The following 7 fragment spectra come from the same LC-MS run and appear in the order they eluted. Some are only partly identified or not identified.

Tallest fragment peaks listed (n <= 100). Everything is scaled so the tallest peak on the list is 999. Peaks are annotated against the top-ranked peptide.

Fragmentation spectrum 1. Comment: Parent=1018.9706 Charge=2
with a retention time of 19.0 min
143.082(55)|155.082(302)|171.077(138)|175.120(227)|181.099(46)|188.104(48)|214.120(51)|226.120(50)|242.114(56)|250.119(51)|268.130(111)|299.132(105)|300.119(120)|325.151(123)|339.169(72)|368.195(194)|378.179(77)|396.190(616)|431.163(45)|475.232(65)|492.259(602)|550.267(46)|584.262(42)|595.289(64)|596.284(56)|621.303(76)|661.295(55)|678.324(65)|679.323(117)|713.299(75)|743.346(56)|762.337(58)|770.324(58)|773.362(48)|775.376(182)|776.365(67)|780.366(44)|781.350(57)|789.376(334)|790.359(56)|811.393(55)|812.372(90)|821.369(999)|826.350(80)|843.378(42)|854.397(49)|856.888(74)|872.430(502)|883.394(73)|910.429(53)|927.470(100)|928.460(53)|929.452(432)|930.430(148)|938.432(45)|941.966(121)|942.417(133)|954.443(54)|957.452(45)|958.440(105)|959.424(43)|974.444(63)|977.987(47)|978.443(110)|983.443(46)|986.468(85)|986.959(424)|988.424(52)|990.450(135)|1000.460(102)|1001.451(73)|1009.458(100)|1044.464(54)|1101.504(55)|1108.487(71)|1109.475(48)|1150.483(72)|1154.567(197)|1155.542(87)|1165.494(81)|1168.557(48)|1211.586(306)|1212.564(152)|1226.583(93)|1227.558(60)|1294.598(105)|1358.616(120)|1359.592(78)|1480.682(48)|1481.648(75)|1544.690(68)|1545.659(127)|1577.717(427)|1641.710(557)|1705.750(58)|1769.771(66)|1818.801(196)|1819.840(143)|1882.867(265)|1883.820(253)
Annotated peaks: 175.120 is y1 +R; 492.259 is y4 +P[Oxidation]GF; 621.303 is y5 +E; 678.324 is y6 +G; 775.376 is y7 +P; 872.430 is y8 +P; 929.452 is y9 +G; 1154.567 is y11 +PQ; 1211.586 is y12 +G; 1358.616 is y13 +M[Oxidation]; 1544.690 is y15 +GE; 1641.710 is y16 +P; 821.369 is y16++; 856.888 is y17++ +A; 1769.771 is y18 +G; 1882.867 is y19 +P[Oxidation]; 990.450 is y20++ +P; 155.082 is b2 +GP; 268.130 is b3 +P[Oxidation]; 325.151 is b4 +G; 396.190 is b5 +A; 550.267 is b7 +PG; 826.350 is b9 +EM[Oxidation]; 1108.487 is b12 +GPQ; 1165.494 is b13 +G; 1359.592 is b15 +PP; 1545.659 is b17 +GE; 1480.682 is y15-CH4SO; 789.376 is y16-CH4SO++; 812.372 is y16-H2O++; 250.119 is b3-H2O; 378.179 is b5-H2O; 475.232 is b6-H2O; 661.295 is b8-H2O; 1101.504 is b13-CH4SO; 368.195 is a5; 986.959 is precursor-CH4SO++; 143.082 is P[Oxidation]G-CO internal; 171.077 is P[Oxidation]G internal; 226.120 is PQ internal; 242.114 is P[Oxidation]GA internal; 300.119 is GEP[Oxidation] internal; 339.169 is PP[Oxidation]GA internal; 431.163 is PGEM[Oxidation] internal
Proposed sequence: GPP[Oxidation]GAPGEM[Oxidation]GPQGPPGEP[Oxidation]GFR (70%)

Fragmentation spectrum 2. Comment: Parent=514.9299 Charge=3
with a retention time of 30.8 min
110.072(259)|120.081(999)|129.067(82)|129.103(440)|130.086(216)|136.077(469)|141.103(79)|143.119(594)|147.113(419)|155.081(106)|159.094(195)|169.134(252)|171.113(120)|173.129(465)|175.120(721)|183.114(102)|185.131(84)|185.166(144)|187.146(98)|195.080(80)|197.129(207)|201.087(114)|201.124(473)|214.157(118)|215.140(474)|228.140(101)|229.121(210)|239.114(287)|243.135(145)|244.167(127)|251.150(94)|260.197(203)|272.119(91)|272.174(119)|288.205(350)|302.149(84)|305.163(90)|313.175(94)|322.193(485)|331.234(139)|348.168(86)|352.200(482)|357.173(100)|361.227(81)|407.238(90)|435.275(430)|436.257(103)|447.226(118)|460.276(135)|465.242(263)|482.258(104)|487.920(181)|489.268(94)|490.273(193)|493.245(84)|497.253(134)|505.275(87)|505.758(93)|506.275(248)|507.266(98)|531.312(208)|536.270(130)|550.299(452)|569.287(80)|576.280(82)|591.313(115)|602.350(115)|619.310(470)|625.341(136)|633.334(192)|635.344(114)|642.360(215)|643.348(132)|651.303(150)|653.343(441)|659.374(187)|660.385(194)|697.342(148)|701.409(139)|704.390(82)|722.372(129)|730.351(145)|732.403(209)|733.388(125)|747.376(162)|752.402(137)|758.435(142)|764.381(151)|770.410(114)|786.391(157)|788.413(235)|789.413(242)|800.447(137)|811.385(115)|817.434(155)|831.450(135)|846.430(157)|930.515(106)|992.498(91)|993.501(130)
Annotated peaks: 175.120 is y1 +R; 322.193 is y2 +F; 435.275 is y3 +L; 550.299 is y4 +D; 697.342 is y5 +M[Oxidation]; 811.385 is y6 +N; 214.157 is b2 +AK[Methyl]; 361.227 is b3 +F; 490.273 is b4 +E; 619.310 is b5 +E; 732.403 is b6 +L; 846.430 is b7 +N; 497.253 is b8++ +M[Oxidation]; 305.163 is y2-NH3; 197.129 is b2-NH3; 120.081 is F immonium
Proposed sequence: AK[Methyl]FEELNM[Oxidation]DLFR (85%)
Backbone bonds with an ion: 10 of 11

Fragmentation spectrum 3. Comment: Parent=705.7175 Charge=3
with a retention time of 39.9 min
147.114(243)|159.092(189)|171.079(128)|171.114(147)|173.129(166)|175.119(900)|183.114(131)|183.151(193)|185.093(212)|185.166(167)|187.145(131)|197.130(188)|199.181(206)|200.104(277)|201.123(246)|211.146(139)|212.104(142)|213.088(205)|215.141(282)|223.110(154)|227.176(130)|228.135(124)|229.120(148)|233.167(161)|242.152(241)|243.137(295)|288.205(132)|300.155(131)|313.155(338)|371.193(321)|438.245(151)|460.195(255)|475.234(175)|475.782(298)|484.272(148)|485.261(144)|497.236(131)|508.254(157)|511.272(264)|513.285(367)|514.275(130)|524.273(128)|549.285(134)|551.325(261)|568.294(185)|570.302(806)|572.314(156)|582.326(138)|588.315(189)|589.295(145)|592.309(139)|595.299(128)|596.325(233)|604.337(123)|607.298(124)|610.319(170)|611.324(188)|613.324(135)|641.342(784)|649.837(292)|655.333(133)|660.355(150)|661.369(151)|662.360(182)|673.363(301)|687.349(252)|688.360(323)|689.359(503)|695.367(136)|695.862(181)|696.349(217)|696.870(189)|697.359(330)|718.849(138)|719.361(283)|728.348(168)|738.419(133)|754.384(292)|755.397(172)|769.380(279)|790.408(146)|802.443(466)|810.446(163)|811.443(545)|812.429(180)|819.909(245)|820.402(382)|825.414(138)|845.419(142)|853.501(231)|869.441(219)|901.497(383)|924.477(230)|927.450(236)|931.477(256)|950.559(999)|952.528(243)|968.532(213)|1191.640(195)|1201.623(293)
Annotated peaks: 175.119 is y1 +R; 513.285 is y5; 570.302 is y6 +G; 641.342 is y7 +A; 811.443 is y9 +GI; 1191.640 is y13; 596.325 is y13++; 689.359 is y15++ +GE; 611.324 is y21+++; 171.114 is b2 +GL; 738.419 is b9; 924.477 is b11 +GE; 200.104 is y4-NH3++; 228.135 is GVA internal; 242.152 is GIA internal
Proposed sequence: GLP[Oxidation]GVAGAVGEP[Oxidation]GPLGIAGPP[Oxidation]GAR (35%)

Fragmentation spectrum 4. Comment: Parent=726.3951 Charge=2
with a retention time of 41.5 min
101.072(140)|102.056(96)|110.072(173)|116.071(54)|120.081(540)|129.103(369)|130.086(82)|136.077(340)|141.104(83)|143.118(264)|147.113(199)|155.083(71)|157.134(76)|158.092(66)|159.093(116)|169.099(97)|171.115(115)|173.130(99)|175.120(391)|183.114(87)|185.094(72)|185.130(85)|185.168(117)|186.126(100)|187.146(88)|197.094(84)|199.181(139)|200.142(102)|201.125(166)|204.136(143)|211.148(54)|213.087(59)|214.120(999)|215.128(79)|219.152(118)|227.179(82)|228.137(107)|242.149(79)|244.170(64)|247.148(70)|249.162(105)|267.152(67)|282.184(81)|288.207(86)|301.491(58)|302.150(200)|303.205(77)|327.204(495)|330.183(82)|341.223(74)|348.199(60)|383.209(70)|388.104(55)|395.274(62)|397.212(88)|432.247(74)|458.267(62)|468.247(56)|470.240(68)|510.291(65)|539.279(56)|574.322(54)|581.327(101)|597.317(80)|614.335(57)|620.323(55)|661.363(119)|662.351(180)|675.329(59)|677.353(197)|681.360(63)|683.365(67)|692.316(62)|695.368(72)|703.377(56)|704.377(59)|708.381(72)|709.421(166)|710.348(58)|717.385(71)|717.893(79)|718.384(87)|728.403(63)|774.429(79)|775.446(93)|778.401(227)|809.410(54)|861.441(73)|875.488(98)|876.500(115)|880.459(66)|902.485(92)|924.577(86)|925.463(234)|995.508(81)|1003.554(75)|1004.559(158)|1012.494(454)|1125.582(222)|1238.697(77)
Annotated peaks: 147.113 is y1 +K; 204.136 is y2 +G; 303.205 is y3 +V; 432.247 is y4 +Q[Deamidated]; 620.323 is y6 +ST; 677.353 is y7 +G; 778.401 is y8 +T; 925.463 is y9 +F; 1012.494 is y10 +S; 1125.582 is y11 +L; 214.120 is b2 +VN; 327.204 is b3 +L; 775.446 is b7; 129.103 is y1-H2O; 130.086 is y1-NH3; 197.094 is b2-NH3; 510.291 is b5-NH3; 186.126 is a2; 717.385 is precursor-H2O++; 717.893 is precursor-NH3++; 341.223 is NLL internal; 120.081 is F immonium
Proposed sequence: VNLLSFTGSTQ[Deamidated]VGK (98%)
Backbone bonds with an ion: 11 of 13

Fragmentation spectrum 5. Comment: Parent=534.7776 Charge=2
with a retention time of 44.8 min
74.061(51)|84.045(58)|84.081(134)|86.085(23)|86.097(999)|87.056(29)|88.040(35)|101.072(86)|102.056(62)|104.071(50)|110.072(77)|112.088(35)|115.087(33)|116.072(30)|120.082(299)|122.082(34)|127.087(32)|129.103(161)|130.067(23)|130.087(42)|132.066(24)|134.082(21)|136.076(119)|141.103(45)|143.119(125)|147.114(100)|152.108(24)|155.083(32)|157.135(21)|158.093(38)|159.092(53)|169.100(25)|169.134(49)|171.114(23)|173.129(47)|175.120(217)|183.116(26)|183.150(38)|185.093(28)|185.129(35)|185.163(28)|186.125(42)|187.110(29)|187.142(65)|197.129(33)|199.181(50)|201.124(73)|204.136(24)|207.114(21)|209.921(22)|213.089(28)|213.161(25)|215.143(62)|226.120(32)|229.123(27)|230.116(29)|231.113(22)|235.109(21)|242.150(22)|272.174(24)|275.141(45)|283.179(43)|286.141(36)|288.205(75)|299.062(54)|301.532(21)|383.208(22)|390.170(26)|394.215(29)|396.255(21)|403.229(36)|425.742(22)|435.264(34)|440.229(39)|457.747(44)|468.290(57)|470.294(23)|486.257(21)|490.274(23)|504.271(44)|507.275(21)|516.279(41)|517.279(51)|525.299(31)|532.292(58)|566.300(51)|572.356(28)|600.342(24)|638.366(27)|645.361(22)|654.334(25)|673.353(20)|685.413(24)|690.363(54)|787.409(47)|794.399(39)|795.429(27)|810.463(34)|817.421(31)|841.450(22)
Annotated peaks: 147.114 is y1 +K; 403.229 is y4 +GAQ; 566.300 is y5 +Y; 794.399 is y7 +DL; 275.141 is b2 +[Formyl]-FV; 390.170 is b3 +D; 129.103 is y1-H2O; 130.087 is y1-NH3; 84.045 is Q-NH3 immonium; 84.081 is K-NH3 immonium; 86.097 is L/I immonium; 88.040 is D immonium; 101.072 is Q immonium; 120.082 is F immonium; 136.076 is Y immonium
Proposed sequence: [Formyl]-FVDLYGAQK (40%)

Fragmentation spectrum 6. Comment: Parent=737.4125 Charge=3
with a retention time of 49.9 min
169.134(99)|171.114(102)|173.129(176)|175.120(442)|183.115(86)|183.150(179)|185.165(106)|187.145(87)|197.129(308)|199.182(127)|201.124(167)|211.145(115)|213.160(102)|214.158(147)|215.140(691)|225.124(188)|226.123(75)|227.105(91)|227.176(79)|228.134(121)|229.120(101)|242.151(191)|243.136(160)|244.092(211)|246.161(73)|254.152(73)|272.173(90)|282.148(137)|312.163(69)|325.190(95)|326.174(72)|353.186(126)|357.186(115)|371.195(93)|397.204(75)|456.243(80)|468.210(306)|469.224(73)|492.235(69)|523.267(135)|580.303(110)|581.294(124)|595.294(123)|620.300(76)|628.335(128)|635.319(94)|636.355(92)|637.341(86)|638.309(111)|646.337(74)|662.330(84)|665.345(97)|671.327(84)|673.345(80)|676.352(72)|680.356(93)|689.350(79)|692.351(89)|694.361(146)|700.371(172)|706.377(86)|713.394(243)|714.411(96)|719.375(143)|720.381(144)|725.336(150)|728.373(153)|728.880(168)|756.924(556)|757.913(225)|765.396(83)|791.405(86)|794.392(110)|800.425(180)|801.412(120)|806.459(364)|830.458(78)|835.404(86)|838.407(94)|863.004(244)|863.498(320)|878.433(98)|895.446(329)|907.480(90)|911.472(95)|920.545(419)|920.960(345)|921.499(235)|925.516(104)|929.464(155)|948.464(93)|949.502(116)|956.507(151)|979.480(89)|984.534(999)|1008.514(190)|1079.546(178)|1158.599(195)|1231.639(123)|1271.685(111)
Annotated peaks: 175.120 is y1 +R; 713.394 is y6; 800.425 is y7 +S; 929.464 is y8 +E; 1158.599 is y10 +SK[Methyl]; 1271.685 is y11 +I; 636.355 is y11++; 700.371 is y12++ +Q; 756.924 is y13++ +L; 806.459 is y14++ +V; 863.004 is y15++ +L; 984.534 is y18++ +GAD; 243.136 is b2 +EI; 371.195 is b4 +GA; 911.472 is y8-H2O; 225.124 is b2-H2O; 282.148 is b3-H2O; 353.186 is b4-H2O; 468.210 is b5-H2O; 581.294 is b6-H2O; 680.356 is b7-H2O; 921.499 is b9-H2O; 215.140 is a2; 242.151 is IGA internal; 244.092 is GAD internal; 456.243 is K[Methyl]ESP internal
Proposed sequence: EIGADLVLQISK[Methyl]ESPQEIAR (85%)
Backbone bonds with an ion: 12 of 19

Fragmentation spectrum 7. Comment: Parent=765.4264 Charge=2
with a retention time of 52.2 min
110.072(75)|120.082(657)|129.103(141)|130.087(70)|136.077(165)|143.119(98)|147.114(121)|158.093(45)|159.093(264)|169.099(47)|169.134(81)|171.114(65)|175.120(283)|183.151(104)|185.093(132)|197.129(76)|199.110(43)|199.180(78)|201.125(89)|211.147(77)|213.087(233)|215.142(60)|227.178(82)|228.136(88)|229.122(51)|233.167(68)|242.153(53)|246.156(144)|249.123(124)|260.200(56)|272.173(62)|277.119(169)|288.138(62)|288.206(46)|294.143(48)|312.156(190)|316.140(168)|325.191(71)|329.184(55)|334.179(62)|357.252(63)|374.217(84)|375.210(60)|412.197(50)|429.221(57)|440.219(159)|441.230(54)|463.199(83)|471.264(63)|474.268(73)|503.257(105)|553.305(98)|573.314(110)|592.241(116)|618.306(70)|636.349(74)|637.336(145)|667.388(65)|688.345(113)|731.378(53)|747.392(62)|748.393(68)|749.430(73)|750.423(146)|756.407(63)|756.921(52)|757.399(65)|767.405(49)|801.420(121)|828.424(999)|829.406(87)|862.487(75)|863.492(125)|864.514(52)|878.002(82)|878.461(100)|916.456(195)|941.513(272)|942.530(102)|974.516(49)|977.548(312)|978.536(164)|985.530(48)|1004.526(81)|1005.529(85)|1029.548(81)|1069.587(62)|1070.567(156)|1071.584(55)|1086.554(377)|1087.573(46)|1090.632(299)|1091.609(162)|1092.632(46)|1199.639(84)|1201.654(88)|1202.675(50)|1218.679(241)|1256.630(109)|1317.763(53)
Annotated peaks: 175.120 is y1 +R; 246.156 is y2 +A; 474.268 is y4 +VQ[Deamidated]; 637.336 is y5 +Y; 750.423 is y6 +L; 863.492 is y7 +L; 977.548 is y8 +N; 1090.632 is y9 +L; 1218.679 is y10 +Q; 1317.763 is y11 +V; 213.087 is b2 +DP; 312.156 is b3 +V; 440.219 is b4 +Q; 553.305 is b5 +L; 158.093 is y1-NH3; 1201.654 is y10-NH3; 294.143 is b3-H2O; 185.093 is a2; 756.407 is precursor-H2O++; 756.921 is precursor-NH3++; 325.191 is PVQ internal; 136.077 is Y immonium
Proposed sequence: DPVQLNLLYVQ[Deamidated]AR (85%)
Backbone bonds with an ion: 10 of 12

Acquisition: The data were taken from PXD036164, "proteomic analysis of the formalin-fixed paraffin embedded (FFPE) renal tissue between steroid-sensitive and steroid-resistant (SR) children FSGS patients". Species of origin: Homo sapiens. Protease used: trypsin. Instrument = Q Exactive HF; fragmentation = HCD.